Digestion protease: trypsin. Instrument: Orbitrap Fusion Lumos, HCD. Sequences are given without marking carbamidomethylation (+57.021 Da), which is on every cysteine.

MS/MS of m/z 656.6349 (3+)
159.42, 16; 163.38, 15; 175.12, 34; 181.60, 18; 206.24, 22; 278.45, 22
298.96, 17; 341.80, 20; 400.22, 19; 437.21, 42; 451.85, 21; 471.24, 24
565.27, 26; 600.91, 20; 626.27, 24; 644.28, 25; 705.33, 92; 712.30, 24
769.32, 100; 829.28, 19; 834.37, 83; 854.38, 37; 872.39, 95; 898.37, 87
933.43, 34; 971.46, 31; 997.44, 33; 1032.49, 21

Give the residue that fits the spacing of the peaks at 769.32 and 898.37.
Spacing 129.05 -> glutamate (E), residue mass 129.04.

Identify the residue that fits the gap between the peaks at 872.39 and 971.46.
Spacing 99.07 -> valine (V), residue mass 99.07.

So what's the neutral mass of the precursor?
It is 1966.883 Da, since (m/z − 1.00728) × 3 gives that value.

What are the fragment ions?
175.12 -> y(1) +R, 437.21 -> y(3) +FD, 565.27 -> y(4) +Q, 712.30 -> y(5) +M[Oxidation], 769.32 -> y(6) +G, 898.37 -> y(7) +E, 997.44 -> y(8) +V, 400.22 -> b(4), 644.28 -> b(6) +DE, 872.39 -> b(8) +LD, 971.46 -> b(9) +V, 705.33 -> y(6)-CH4SO, 834.37 -> y(7)-CH4SO, 933.43 -> y(8)-CH4SO, 626.27 -> b(6)-H2O, 854.38 -> b(8)-H2O

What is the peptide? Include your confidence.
{"TGLQDELDVVEGM[Oxidation]QFDR": "very high, 99%"}

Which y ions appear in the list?
y1, y3, y4, y5, y6, y7 and y8.